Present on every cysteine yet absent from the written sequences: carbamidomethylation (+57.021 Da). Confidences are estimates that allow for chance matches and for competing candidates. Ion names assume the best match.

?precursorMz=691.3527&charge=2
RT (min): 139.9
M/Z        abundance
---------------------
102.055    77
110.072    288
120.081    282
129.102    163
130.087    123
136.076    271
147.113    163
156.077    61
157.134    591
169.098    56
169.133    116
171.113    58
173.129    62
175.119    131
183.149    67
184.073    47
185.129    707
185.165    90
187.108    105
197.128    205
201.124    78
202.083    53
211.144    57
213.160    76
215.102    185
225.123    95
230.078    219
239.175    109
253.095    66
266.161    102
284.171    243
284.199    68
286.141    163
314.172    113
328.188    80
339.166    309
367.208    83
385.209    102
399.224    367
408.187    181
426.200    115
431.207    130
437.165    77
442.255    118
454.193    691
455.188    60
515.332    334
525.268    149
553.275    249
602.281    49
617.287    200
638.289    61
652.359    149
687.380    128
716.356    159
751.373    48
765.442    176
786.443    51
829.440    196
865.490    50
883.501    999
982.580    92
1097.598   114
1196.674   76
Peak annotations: 147.113 [y1+ +K], 284.171 [y2+ +H], 431.207 [y3+ +M[+15.9949]], 617.287 [y4+ +W], 716.356 [y5+ +V], 829.440 [y6+ +L], 225.123 [b2+ +[-17.0265]-QL], 339.166 [b3+ +N], 454.193 [b4+ +D], 129.102 [y1-H2O+], 130.087 [y1-NH3+], 266.161 [y2-H2O+], 367.208 [y3-CH4SO+], 652.359 [y5-CH4SO+], 765.442 [y6-CH4SO+], 437.165 [b4-NH3+], 197.128 [a2+], 426.200 [a4+], 328.188 [int(DVL)], 110.072 [H immonium]
Call: [-17.0265]-QLNDVLVWM[+15.9949]HK (99%)
Mods: cyclisation to pyroglutamate on the N-terminus and oxidation on M9; Explained intensity: 34%; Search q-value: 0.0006; Residues whose order the peaks leave open: Q1-L2

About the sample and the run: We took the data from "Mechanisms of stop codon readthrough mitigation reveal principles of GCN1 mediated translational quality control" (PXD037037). Species listed for the study: Caenorhabditis elegans and Homo sapiens. Enzymatic digestion was performed using trypsin. Spectra from Q Exactive HF, fragmentation method HCD.